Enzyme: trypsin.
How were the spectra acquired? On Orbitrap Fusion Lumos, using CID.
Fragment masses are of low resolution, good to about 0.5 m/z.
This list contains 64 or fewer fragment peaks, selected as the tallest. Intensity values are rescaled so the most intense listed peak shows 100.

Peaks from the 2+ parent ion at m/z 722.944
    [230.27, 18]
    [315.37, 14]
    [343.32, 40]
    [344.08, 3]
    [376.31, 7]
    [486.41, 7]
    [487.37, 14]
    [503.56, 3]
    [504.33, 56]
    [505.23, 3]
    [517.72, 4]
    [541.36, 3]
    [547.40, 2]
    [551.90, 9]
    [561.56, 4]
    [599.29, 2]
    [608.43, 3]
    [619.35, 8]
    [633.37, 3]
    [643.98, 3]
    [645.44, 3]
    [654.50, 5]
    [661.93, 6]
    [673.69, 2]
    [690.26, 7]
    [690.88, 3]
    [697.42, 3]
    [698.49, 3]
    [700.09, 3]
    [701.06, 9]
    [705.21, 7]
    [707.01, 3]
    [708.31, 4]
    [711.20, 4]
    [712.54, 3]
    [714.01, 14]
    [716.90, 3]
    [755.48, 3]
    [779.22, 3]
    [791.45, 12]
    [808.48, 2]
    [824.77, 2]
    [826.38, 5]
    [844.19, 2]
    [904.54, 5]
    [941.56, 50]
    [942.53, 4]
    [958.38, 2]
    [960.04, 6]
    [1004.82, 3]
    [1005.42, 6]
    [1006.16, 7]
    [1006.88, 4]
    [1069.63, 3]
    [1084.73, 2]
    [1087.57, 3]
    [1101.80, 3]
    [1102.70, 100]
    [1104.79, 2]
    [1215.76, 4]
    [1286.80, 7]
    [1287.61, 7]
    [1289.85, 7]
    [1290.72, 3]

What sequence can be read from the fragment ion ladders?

The precursor has m/z 722.944 and charge 2+, which gives a neutral mass of 1443.873 Da.

y-ion series, C-terminus onward, starting at 19.018 (water plus a proton):
y1 376.31: +357.29 = K(+229.16)
y2 504.33: +128.02 = Q
y3 619.35: +115.02 = D
y5 791.45: +172.10 = a gap, perhaps A + T, or D + G
y6 904.54: +113.09 = L/I
y8 1102.70: +198.16 = a gap, perhaps P + T, or V + V
MH+ exceeds the last y ion by 342.18, corresponding to L/I with the terminal +229.16

With a proton (1.007) as the starting point, the b ladder from the N-terminus reads:
b1 343.32: +342.31 = L/I with the terminal +229.16
b3 541.36: +198.04 = a gap, perhaps P + T, or V + V
b4 654.50: +113.14 = L/I
b5 755.48: +100.98 = T
b ion 941.56: +186.08 = a gap, perhaps W, or A + D, or E + G, or S + V
b ion 1069.63: +128.07 = Q
Last b ion to whole peptide (MH+, less water): 357.24 = K(+229.16)

Joining the ladders at b 755.48 and y 619.35: 71.06 = A

Putting the steps together: [+229.1629]-L<gap 198.04>LTADQK[+229.1629]. This is not a full sequence. Any L could be I.

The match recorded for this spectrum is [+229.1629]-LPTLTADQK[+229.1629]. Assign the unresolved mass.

198.04: PT, 198.100 by calculation
Calculated mass 1443.870 Da; observed 1443.873 Da.

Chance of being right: 99%
Peaks accounted for:
* 376.31 = y1
* 504.33 = y2
* 619.35 = y3
* 791.45 = y5
* 904.54 = y6
* 1102.70 = y8
* 551.90 = y8^2+
* 343.32 = b1
* 541.36 = b3
* 654.50 = b4
* 755.48 = b5
* 941.56 = b7
* 1069.63 = b8
* 486.41 = y2-H2O
* 487.37 = y2-NH3
* 808.48 = b6-H2O
* 315.37 = a1
* 714.01 = precursor-H2O^2+
* 505.23 = y2 M+1
* 942.53 = b7 M+1